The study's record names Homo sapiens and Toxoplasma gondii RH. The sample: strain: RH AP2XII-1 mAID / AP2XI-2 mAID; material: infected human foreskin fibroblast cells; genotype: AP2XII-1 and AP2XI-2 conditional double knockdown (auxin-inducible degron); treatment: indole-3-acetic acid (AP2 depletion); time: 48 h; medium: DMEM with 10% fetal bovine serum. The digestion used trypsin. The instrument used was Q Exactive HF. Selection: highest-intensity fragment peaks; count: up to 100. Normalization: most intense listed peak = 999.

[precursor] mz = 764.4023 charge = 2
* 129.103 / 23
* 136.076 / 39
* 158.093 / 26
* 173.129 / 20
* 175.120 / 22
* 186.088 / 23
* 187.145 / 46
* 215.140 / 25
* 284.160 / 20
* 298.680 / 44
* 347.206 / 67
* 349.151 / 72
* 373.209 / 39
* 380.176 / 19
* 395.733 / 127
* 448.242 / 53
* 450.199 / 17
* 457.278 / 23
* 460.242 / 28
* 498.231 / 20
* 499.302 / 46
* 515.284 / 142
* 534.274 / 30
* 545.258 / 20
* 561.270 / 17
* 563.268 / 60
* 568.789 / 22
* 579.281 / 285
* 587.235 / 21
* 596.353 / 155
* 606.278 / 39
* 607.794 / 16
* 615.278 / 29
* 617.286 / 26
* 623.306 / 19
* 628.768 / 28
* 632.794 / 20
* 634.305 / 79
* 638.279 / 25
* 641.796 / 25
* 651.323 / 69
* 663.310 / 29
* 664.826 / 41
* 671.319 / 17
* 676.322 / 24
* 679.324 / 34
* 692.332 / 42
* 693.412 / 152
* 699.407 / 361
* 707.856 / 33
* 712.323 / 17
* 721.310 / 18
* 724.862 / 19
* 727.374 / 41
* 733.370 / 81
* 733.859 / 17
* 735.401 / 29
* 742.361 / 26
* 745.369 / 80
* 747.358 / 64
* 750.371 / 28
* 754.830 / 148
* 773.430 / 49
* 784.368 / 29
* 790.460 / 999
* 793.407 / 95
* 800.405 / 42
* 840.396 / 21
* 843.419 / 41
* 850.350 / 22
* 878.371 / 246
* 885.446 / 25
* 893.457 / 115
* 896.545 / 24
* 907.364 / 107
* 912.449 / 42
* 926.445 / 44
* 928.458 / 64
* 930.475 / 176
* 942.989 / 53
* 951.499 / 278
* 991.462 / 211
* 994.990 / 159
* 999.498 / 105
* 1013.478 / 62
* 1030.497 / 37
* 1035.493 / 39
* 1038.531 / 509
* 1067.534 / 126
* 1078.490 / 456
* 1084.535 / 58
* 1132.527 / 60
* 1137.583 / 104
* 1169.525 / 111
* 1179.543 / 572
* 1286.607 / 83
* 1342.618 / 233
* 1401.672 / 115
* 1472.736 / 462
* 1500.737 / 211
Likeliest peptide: LLAYHHGLYSPEK (highly likely, 90%)
Modified residues: none
Calculated monoisotopic mass: 1526.7882 Da
Matched intensity: 9%
Bond coverage: 8 of 12
Source protein: Uncharacterized protein (BN1205_053560, B9PYY9)
Protein positions: 125-137
Protein's organism: Toxoplasma gondii
Observed mass: 1526.790 Da
Order taken from the database: A3-Y4, G7-L8, P11-K13
Annotated peaks: y1-H2O 129.103, imm. Y 136.076, y3 373.209, y4 460.242, y9++ 534.274, y5-NH3 606.278, y5 623.306, y11++ 651.323, y12++ 707.856, b6 735.401, y7 793.407, y8-H2O 912.449, y8 930.475, y9 1067.534, b10-H2O 1137.583
Likely also present: NAYTSLDEADAETK (2+, m/z 764.35): b2 186.088, b3 349.151, y4 448.242, b4 450.199, y5 563.268, y6 634.305, y9 991.462, y10 1078.490, y11 1179.543